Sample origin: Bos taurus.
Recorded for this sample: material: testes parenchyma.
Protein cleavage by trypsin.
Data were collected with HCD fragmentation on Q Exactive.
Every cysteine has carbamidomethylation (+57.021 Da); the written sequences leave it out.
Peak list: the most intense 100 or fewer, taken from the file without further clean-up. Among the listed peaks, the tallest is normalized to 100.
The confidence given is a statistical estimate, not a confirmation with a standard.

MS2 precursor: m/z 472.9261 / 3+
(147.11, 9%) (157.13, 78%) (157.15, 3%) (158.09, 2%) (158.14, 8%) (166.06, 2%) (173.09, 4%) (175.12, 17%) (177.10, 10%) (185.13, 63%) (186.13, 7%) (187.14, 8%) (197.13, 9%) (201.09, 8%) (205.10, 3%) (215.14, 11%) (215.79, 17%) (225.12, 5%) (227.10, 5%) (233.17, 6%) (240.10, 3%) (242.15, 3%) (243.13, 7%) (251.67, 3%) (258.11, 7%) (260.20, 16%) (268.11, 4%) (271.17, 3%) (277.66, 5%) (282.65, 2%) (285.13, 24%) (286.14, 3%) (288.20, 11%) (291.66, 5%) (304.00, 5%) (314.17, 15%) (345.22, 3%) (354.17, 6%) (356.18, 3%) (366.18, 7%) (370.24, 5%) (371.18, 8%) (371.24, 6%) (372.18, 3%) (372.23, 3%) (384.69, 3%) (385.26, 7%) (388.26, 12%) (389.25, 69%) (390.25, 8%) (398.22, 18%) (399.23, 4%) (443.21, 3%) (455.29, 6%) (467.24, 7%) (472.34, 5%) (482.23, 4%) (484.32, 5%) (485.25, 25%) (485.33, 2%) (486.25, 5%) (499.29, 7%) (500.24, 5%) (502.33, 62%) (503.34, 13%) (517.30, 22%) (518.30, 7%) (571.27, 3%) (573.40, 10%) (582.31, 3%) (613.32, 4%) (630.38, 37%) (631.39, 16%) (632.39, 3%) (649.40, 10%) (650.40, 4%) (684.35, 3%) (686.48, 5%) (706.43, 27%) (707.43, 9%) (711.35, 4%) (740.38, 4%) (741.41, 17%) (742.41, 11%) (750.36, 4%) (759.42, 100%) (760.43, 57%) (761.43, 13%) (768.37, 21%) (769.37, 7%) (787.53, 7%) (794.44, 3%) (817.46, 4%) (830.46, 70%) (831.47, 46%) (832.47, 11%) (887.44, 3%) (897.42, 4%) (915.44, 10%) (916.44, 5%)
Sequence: FHISPEGFLTIR (prob. 0.99)
Chemical formula: C67H101N17O17
Theoretical neutral mass: 1415.7561 Da
Precursor mass error: +0.2 ppm
Bonds covered: 10 of 11
Protein: Lactoperoxidase (PXDN, A0A3Q1LMN6)
Position in protein: 568-579
Organism: Bos taurus
Labelled peaks: 389.25 = y3 | 502.33 = y4 | 706.43 = y6 | 485.25 = b4 | 285.13 = b2 | 768.37 = b7 | 398.22 = b3 | 175.12 = y1 | 503.34 = y4 M+1 | 288.20 = y2 | 915.44 = b8 | 649.40 = y5 | 707.43 = y6 M+1 | 390.25 = y3 M+1 | 769.37 = b7 M+1 | 467.24 = b4-H2O | 371.24 = y3-H2O | 916.44 = b8 M+1 | 486.25 = b4 M+1 | 484.32 = y4-H2O | 291.66 = b5++ | 750.36 = b7-H2O | 740.38 = a7 | 817.46 = y7-H2O | 711.35 = b6 | 399.23 = b3 M+1 | 650.40 = y5 M+1 | 286.14 = b2 M+1 | 582.31 = b5 | 251.67 = y4++ | 356.18 = b6++ | 271.17 = y2-NH3 | 887.44 = a8 | 384.69 = b7++ | 158.09 = y1-NH3 | 485.33 = y4-H2O M+1 | 282.65 = b5-H2O++